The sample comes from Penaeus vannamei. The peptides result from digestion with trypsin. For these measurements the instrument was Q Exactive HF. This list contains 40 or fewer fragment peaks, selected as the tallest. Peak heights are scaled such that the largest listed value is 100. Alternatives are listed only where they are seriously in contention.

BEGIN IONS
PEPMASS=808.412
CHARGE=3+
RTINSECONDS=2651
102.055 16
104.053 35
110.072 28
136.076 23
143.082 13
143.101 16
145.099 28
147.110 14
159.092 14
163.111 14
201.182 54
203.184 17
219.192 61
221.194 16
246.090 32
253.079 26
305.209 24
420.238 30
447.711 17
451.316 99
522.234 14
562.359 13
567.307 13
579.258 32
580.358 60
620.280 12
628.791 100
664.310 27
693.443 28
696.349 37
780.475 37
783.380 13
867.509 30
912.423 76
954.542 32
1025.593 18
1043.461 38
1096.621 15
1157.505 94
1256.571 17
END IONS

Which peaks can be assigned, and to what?
451.316 is y1 +K[+304.2054], 580.358 is y2 +E, 693.443 is y3 +L, 780.475 is y4 +S, 867.509 is y5 +S, 954.542 is y6 +S, 1096.621 is y8 +AA, 420.238 is b1 +[+304.2054]-D, 567.307 is b2 +F, 696.349 is b3 +E, 783.380 is b4 +S, 912.423 is b5 +E, 1043.461 is b6 +M, 1157.505 is b7 +N, 1256.571 is b8 +V, 143.082 is internal-AA, 246.090 is internal-MN, 102.055 is imm(E), 104.053 is imm(M), 305.209 is cleaved tag

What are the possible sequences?
[+304.2054]-DFESEMNVAAASSSLEK[+304.2054] - 99%

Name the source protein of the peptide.
Actin 2 (C7M84_015878, A0A423SPG0), residues 224 to 240; it is shared, with other genes numbering 11.

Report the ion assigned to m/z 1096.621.
Peak m/z 1096.621 -> y8: the last 8 residues (AASSSLEK), charge 1+.

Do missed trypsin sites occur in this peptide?
It has none.